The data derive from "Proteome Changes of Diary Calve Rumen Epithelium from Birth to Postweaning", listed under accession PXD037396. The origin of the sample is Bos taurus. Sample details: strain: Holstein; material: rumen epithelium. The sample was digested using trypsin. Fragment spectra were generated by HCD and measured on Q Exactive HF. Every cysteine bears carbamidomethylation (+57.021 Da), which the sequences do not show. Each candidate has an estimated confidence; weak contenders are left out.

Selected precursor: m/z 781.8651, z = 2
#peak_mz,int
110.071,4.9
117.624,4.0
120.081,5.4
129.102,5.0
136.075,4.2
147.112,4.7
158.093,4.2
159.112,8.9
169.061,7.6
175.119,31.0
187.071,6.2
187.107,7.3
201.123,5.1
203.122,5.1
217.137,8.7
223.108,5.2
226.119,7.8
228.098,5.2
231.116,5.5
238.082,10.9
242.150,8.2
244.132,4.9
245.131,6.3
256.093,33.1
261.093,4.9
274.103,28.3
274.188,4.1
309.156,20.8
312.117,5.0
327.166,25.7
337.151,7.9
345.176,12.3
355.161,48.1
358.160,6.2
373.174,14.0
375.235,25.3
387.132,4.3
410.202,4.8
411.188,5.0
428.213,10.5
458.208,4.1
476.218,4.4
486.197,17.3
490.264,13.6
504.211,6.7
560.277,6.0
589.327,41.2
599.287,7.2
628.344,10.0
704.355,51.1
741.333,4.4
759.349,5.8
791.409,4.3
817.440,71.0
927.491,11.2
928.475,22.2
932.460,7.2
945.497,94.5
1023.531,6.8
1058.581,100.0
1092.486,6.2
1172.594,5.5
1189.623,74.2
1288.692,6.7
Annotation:
| m/z | ion |
|---|---|
| 175.119 | y1 |
| 560.277 | y5 |
| 932.460 | y8 |
| 1092.486 | y9 |
| 358.160 | b3 |
| 158.093 | y1-NH3 |
Best hit: LEDLCSWVGQAER [90%]
PTMs: only the fixed ones
Monoisotopic mass: 1561.7195 Da
Error: -2.5 ppm
Intensity explained: 6%
Bond coverage: 5 of 12
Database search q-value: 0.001
Protein: Microtubule actin crosslinking factor 1 (MACF1, A0AAA9T0L5)
Residues: 3628-3640
Organism: Bos taurus
Observed mass: 1561.716 Da
Residues the ladder does not order: L1-D3, S6-V8, G9-E12
Likely also present: EGSVMLQIDVDTVR, 2+, precursor 781.40. Ions: b2 187.071, b3 274.103, y2 274.188, b4 373.174, y3 375.235, y4 490.264, b5 504.211, y5 589.327, y6 704.355, y7 817.440, y8 945.497, y9 1058.581, y10 1189.623, y11 1288.692